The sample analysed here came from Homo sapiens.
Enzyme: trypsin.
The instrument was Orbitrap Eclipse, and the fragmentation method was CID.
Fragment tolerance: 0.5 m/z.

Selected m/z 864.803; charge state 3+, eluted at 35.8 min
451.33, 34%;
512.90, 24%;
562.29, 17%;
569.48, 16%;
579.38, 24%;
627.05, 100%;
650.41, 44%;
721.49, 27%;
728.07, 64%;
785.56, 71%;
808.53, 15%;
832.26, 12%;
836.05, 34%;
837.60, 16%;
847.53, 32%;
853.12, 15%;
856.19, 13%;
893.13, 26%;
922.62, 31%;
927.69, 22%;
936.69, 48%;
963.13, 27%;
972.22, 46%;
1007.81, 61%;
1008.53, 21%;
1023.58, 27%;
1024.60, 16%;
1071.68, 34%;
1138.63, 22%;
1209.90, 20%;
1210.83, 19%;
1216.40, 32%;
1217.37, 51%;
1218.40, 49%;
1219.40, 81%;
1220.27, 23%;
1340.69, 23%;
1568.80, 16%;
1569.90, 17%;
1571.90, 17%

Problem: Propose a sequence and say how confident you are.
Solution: (+304.21)-K(+304.21)SAEIDSDDTGGSAAQK(+304.21) (confidence 99%)

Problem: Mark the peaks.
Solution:
| m/z | ion |
|---|---|
| 451.33 | y1 +K(+304.21) |
| 579.38 | y2 +Q |
| 650.41 | y3 +A |
| 721.49 | y4 +A |
| 808.53 | y5 +S |
| 922.62 | y7 +GG |
| 1023.58 | y8 +T |
| 1138.63 | y9 +D |
| 1340.69 | y11 +SD |
| 1568.80 | y13 +ID |
| 569.48 | b5++ |
| 728.07 | b8++ +DSD |
| 1569.90 | b9 +D |
| 785.56 | b9++ |
| 836.05 | b10++ +T |
| 893.13 | b12++ +GG |
| 936.69 | b13++ +S |
| 972.22 | b14++ +A |
| 1007.81 | b15++ +A |
| 1071.68 | b16++ +Q |
| 562.29 | y2-NH3 |
| 847.53 | y6-H2O |
| 927.69 | b13-H2O++ |
| 963.13 | b14-H2O++ |
| 627.05 | b6++ or y10++ |